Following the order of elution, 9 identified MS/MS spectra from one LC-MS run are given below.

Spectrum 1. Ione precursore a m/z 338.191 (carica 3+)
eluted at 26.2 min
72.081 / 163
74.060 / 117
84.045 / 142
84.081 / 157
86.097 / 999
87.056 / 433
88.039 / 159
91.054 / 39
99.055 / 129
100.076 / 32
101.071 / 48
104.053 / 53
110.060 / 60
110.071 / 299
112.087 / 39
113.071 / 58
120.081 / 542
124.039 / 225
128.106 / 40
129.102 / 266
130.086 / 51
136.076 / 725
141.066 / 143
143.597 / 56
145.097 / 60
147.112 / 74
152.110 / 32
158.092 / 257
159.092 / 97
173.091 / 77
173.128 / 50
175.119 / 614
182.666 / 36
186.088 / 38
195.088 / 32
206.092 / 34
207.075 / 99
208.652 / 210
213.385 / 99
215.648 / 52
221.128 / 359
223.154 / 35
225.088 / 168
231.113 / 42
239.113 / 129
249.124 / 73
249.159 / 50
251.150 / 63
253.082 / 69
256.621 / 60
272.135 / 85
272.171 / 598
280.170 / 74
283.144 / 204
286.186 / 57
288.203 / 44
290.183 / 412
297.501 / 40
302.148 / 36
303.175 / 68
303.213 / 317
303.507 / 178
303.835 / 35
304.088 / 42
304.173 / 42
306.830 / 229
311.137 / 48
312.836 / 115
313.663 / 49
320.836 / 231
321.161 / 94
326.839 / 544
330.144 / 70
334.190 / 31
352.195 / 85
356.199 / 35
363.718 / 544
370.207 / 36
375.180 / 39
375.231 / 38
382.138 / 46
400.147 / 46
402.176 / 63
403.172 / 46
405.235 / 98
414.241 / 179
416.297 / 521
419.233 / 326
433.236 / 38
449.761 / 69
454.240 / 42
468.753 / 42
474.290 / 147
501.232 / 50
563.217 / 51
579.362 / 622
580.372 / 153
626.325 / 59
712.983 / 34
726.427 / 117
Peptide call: NATFYLKR (99%)
Mods: none
Intensity explained: 53%
Assignments: y1 (175.12); y2 (303.21); y2^2 (152.11); y3 (416.30); y3^2 (208.65); y4 (579.36); y4^2 (290.18); y5 (726.43); y5^2 (363.72); y6^2 (414.24); y7^2 (449.76); b2 (186.09); y2-NH3 (286.19); y2-NH3^2 (143.60); y6-H2O^2 (405.24); a1 (87.06); a2 (158.09); AT-CO internal (145.10); AT internal (173.09); TF-CO internal (221.13); TF-H2O internal (231.11); TF internal (249.12); FY-CO internal (283.14); FY internal (311.14); Imm-T (74.06); Imm-K-NH3 (84.08); Imm-L/I (86.10); Imm-R-NH3 (112.09); Imm-F (120.08); Imm-Y (136.08)

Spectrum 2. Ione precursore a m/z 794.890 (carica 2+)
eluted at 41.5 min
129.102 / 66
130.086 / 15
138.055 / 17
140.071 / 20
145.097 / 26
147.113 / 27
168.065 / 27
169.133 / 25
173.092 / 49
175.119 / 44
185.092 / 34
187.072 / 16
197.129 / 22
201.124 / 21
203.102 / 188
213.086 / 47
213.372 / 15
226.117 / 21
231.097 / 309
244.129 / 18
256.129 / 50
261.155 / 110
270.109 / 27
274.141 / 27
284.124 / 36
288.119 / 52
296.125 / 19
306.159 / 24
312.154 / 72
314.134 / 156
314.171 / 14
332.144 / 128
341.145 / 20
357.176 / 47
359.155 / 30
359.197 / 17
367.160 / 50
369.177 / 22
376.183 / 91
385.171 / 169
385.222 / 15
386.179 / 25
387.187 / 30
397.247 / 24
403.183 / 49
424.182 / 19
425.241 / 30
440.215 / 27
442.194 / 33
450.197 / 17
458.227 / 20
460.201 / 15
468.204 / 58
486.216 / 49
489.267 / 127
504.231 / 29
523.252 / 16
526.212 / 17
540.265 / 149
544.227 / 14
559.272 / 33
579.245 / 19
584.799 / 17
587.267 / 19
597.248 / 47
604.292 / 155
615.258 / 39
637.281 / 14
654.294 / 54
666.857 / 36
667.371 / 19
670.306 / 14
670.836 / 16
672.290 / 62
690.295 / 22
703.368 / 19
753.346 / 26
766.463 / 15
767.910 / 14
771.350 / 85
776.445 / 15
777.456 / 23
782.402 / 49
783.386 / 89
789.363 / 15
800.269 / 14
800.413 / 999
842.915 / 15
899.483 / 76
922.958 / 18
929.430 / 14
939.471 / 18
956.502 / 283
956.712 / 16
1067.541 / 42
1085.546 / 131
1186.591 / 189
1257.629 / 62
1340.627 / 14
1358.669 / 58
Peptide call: TETATEGVPVDLDNK (99%)
Mods: none
Intensity explained: 80%
Assignments: y1 (147.11); y2 (261.16); y3 (376.18); y4 (489.27); y5 (604.29); y6 (703.37); y7 (800.41); y8 (899.48); y9 (956.50); y10 (1085.55); y11 (1186.59); y12 (1257.63); y13 (1358.67); b2 (231.10); b3 (332.14); b4 (403.18); b5 (504.23); b7 (690.30); b8 (789.36); y1-H2O (129.10); y1-NH3 (130.09); y2-NH3 (244.13); y3-NH3 (359.16); y5-NH3 (587.27); y7-H2O (782.40); y7-NH3 (783.39); y9-NH3 (939.47); y10-H2O (1067.54); y11-H2O^2 (584.80); y13-H2O^2 (670.84); b2-H2O (213.09); b3-H2O (314.13); b4-H2O (385.17); b5-H2O (486.22); b6-H2O (615.26); b7-H2O (672.29); b8-H2O (771.35); a2 (203.10); TA-CO internal (145.10); VP-CO internal (169.13); TA internal (173.09); EG internal (187.07); VP internal (197.13); TAT-H2O internal (256.13); TEG-H2O internal (270.11); TAT internal (274.14); TEG internal (288.12); PVD internal (312.15); TEGV internal (387.19); PVDL internal (425.24); PVDLD internal (540.27)

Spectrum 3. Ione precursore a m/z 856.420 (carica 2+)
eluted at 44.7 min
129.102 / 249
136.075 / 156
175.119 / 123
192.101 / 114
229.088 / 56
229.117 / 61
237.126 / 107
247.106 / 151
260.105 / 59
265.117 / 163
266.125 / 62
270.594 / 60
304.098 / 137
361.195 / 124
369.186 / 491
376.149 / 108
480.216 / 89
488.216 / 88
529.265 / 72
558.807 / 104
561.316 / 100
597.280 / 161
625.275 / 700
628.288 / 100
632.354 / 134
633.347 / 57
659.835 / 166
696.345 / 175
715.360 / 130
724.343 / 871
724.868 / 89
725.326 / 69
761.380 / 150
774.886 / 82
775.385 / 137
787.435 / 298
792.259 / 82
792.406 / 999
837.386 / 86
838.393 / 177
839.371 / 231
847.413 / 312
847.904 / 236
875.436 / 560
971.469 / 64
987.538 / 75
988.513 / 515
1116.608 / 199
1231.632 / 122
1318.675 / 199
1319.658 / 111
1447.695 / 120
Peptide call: YTESDKLNEASIWR (99%)
Mods: none
Intensity explained: 52%
Assignments: y1 (175.12); y2 (361.20); y4 (561.32); y5 (632.35); y6 (761.38); y7 (875.44); y8 (988.51); y9 (1116.61); y9^2 (558.81); y10 (1231.63); y11 (1318.68); y11^2 (659.84); y12 (1447.70); y12^2 (724.34); y13^2 (774.89); b2 (265.12); b7 (837.39); y8-NH3 (971.47); y12-H2O^2 (715.36); b2-H2O (247.11); b3-H2O (376.15); a2 (237.13); precursor-H2O^2 (847.41); precursor-NH3^2 (847.90); Imm-Y (136.08); y13^2 M+1 (775.39)

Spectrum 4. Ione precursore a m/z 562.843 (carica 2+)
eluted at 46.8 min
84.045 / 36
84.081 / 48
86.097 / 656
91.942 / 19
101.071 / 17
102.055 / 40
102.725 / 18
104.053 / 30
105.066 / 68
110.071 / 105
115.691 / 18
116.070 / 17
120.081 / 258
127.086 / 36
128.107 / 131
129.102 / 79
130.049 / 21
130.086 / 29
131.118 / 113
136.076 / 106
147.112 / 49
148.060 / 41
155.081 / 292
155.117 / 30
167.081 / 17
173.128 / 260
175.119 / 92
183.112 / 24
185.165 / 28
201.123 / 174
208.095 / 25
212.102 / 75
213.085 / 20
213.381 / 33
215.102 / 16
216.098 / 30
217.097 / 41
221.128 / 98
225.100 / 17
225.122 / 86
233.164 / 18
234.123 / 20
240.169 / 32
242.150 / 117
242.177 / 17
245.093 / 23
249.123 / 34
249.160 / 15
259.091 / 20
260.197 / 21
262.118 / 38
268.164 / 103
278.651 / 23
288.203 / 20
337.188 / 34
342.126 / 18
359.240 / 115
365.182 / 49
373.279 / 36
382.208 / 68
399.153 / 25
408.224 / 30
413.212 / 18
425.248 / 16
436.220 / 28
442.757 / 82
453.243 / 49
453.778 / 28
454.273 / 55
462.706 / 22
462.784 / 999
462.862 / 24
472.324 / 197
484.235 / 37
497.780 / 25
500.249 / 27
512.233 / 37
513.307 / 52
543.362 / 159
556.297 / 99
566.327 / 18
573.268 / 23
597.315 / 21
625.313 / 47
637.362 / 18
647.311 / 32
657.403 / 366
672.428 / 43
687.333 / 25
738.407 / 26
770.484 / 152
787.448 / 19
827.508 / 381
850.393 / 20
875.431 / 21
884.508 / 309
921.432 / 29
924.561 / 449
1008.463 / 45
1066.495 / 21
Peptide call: VTPGLNAIALR (99%)
Mods: none
Intensity explained: 58%
Assignments: y1 (175.12); y2 (288.20); y3 (359.24); y4 (472.32); y5 (543.36); y6 (657.40); y7 (770.48); y8 (827.51); y9 (924.56); y9^2 (462.78); y10^2 (513.31); b2 (201.12); y9-NH3^2 (454.27); b2-H2O (183.11); b4-H2O (337.19); a2 (173.13); PG-CO internal (127.09); PG internal (155.08); PGL internal (268.16); PGLN internal (382.21); PGLNA internal (453.24); PGLNAI internal (566.33); Imm-L/I (86.10)

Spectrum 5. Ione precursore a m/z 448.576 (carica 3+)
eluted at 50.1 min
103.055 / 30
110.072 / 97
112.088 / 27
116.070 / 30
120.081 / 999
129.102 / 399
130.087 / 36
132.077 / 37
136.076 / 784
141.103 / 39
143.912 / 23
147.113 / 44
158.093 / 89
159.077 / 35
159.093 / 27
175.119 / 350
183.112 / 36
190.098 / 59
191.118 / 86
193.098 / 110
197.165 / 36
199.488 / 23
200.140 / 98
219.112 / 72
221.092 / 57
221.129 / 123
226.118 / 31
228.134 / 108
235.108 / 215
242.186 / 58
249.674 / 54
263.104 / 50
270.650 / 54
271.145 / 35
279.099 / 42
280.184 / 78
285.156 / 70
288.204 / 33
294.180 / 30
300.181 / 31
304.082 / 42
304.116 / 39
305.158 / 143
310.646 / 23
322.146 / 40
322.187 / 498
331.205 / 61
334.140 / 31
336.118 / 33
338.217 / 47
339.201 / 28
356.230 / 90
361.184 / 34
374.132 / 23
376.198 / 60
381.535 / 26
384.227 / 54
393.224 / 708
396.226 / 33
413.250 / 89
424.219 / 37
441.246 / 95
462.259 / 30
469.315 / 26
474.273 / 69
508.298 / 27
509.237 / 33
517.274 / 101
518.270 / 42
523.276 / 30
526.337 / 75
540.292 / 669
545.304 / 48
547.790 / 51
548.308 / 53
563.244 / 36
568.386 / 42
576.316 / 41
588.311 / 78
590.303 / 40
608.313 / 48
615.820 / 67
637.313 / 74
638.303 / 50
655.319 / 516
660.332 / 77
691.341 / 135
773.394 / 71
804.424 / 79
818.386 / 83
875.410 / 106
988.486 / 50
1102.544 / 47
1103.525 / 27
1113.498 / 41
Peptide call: IKNLGYDFAFR (99%)
Mods: none
Intensity explained: 69%
Assignments: y1 (175.12); y2 (322.19); y3 (393.22); y4 (540.29); y4^2 (270.65); y5 (655.32); y6 (818.39); y7 (875.41); y8 (988.49); y9 (1102.54); y10^2 (615.82); b2 (242.19); b3 (356.23); b4 (469.32); b5 (526.34); b7 (804.42); y1-NH3 (158.09); y2-NH3 (305.16); y3-NH3 (376.20); y5-H2O (637.31); b3-H2O (338.22); b3-NH3 (339.20); FA-CO internal (191.12); GY-CO internal (193.10); NL-CO internal (200.14); FA internal (219.11); GY internal (221.09); NL internal (228.13); DF-CO internal (235.11); DF internal (263.10); YD internal (279.10); NLG internal (285.16); DFA internal (334.14); GYD internal (336.12); KNLG internal (413.25); Imm-R-NH3 (112.09); Imm-F (120.08); Imm-Y (136.08)

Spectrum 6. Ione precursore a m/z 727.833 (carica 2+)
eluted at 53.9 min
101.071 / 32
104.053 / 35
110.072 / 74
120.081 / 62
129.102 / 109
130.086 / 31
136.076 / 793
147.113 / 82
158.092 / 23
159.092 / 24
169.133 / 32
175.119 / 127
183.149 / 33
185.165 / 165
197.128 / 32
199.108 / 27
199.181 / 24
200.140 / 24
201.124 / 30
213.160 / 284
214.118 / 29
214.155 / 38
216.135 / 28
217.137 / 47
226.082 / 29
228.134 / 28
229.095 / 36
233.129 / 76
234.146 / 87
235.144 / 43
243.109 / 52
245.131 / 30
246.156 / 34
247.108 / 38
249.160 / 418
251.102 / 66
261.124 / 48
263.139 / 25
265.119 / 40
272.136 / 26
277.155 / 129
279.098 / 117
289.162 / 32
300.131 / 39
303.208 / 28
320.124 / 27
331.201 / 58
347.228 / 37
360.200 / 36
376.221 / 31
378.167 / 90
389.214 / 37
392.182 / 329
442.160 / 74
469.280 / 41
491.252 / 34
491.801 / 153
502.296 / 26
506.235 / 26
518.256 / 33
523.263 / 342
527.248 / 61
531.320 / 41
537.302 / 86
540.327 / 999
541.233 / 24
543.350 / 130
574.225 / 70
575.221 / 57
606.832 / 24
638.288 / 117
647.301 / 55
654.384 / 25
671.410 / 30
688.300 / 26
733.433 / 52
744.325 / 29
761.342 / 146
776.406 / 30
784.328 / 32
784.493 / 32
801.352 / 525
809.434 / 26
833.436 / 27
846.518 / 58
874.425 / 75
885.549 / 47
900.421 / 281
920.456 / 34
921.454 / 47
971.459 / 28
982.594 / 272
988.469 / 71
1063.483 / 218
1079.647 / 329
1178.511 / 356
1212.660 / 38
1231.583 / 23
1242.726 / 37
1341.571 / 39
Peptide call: LYDYVYDYANR (99%)
Mods: none
Intensity explained: 45%
Assignments: y1 (175.12); y2 (289.16); y3 (360.20); y4 (523.26); y5 (638.29); y6 (801.35); y7 (900.42); y8 (1063.48); y9 (1178.51); y10 (1341.57); b2 (277.16); b3 (392.18); y1-NH3 (158.09); y2-NH3 (272.14); y4-NH3 (506.24); y6-NH3 (784.33); a2 (249.16); YV-CO internal (235.14); YD-CO internal (251.10); YV internal (263.14); YD internal (279.10); DYV internal (378.17); YDY internal (442.16); YDYV internal (541.23); Imm-Y (136.08)
Another precursor seems to contribute: VLYPPTIQPVLSK [z=2] - y1 (147.11); b2 (213.16); y2 (234.15); y3 (347.23); b3 (376.22); y5 (543.35); y6 (671.41); y7 (784.49); y9 (982.59); y10 (1079.65)

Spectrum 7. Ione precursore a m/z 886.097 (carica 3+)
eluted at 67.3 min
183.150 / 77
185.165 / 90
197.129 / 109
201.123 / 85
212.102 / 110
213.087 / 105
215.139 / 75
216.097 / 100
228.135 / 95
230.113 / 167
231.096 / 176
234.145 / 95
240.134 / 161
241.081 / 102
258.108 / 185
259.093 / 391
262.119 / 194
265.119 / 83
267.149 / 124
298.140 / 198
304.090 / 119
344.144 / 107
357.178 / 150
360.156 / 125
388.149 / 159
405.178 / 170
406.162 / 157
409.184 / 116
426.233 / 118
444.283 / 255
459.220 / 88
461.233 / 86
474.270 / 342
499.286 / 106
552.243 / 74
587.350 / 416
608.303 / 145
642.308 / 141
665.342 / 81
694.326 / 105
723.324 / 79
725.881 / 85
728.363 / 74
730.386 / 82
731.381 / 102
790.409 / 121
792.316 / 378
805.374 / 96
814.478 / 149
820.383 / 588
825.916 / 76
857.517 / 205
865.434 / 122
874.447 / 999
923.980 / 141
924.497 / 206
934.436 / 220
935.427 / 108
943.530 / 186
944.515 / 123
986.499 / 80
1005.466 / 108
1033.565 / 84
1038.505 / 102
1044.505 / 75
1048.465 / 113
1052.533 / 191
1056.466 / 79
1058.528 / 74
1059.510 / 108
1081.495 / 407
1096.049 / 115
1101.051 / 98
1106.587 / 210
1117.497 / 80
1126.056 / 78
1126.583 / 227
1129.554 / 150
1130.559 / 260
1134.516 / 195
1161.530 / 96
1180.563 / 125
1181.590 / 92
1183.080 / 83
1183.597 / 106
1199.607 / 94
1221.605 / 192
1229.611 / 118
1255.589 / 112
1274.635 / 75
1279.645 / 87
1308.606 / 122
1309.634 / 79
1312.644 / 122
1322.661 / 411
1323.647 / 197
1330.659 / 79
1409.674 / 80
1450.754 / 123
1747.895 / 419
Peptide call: VASQINDNYEITGAVFNPDFEANK (90%)
Mods: none
Intensity explained: 17%
Assignments: y4 (461.23); y5 (608.30); y6 (723.32); y7 (820.38); y8 (934.44); y9 (1081.50); y10 (1180.56); y12 (1308.61); y13 (1409.67); b5 (499.29); b7 (728.36); b9 (1005.47); b10 (1134.52); b3-H2O (240.13); b10-NH3 (1117.50)

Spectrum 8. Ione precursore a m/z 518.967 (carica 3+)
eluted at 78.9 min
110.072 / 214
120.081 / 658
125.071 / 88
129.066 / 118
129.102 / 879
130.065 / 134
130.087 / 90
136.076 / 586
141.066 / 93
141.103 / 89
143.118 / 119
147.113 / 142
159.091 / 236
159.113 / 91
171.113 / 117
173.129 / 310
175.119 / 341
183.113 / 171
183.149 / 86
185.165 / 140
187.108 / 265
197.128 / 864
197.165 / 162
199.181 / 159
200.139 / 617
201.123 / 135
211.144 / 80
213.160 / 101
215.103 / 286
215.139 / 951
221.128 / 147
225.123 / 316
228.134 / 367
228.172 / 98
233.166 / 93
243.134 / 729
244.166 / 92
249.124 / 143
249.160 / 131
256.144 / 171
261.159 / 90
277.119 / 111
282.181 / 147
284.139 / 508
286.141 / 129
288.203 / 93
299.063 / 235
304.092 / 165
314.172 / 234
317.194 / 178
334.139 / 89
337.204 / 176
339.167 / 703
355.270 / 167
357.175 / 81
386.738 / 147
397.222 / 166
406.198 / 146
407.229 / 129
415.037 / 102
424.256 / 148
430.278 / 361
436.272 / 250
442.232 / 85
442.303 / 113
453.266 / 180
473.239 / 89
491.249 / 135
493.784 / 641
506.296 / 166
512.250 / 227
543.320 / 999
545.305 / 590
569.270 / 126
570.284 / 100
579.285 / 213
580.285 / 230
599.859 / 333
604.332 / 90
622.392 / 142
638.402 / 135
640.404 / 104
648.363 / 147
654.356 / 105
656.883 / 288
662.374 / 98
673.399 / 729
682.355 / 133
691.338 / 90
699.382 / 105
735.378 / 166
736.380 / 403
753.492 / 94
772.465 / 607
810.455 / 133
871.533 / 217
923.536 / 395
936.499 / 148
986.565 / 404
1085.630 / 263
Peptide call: ELNIVDVVKDIAAR (99%)
Mods: none
Intensity explained: 40%
Assignments: y1 (175.12); y3 (317.19); y4 (430.28); y5 (545.31); y6 (673.40); y6^2 (337.20); y7 (772.47); y7^2 (386.74); y8 (871.53); y8^2 (436.27); y9 (986.57); y9^2 (493.78); y10 (1085.63); y10^2 (543.32); y11^2 (599.86); y12^2 (656.88); b2 (243.13); b3 (357.18); y12-NH3^2 (648.36); b2-H2O (225.12); b3-H2O (339.17); a2 (215.14); VDV internal (314.17); NIVD internal (442.23)

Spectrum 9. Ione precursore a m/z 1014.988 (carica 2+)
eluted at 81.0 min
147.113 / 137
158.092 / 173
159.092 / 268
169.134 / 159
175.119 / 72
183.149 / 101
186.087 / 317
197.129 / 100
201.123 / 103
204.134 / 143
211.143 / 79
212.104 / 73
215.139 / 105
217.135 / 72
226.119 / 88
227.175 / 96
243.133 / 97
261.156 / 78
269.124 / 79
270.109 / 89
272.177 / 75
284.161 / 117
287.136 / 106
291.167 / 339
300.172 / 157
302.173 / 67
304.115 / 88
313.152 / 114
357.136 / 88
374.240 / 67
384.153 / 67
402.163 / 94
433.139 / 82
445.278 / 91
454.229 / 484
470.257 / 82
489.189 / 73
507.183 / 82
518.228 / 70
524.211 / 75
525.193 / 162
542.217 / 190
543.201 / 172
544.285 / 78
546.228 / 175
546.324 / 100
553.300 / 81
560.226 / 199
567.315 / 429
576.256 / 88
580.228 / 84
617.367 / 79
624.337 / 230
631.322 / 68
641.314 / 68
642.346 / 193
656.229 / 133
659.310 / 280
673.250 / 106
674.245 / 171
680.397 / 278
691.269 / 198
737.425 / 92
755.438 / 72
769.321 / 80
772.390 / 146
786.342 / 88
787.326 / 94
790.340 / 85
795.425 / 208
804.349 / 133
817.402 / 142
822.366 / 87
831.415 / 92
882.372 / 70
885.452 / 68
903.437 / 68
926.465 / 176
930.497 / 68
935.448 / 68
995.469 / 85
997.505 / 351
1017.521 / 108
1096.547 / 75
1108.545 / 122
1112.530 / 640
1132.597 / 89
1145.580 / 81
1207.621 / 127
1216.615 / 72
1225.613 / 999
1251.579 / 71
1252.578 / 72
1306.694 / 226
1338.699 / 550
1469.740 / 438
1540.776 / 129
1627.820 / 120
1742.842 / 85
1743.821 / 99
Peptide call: NATDSAMIIDAMDILYSGK (99%)
Mods: none
Intensity explained: 54%
Assignments: y1 (147.11); y2 (204.13); y3 (291.17); y4 (454.23); y5 (567.32); y6 (680.40); y7 (795.43); y8 (926.47); y9 (997.51); y10 (1112.53); y11 (1225.61); y12 (1338.70); y13 (1469.74); y14 (1540.78); y15 (1627.82); y16 (1742.84); b2 (186.09); b3 (287.14); b4 (402.16); b6 (560.23); b7 (691.27); b8 (804.35); b3-H2O (269.12); b3-NH3 (270.11); b4-H2O (384.15); b6-H2O (542.22); b6-NH3 (543.20); b7-NH3 (674.25); b8-H2O (786.34); b8-NH3 (787.33); a2 (158.09); II internal (227.18); TDS internal (304.12); DAMD internal (433.14)

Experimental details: The origin of the sample is Maribacter sp. MAR_2009_72. Cells pelleted, bead-beating lysis, short SDS-PAGE run, in-gel trypsin digestion, C18 desalting; EASY-nLC 1200 with self-packed C18 column, 85 min gradient, Q Exactive HF data-dependent top 15 acquisition, label-free quantification. Sample conditions: strain: MAR_2009_72 (DSM 29384); material: cells; medium: HaHa_100V with 0.3 g/L casamino acids; treatment: galactose; dose: 2 g/L; time: harvest at OD600 0.25. Proteins were cut into peptides with trypsin. Instrument: Q Exactive HF; fragmentation: HCD.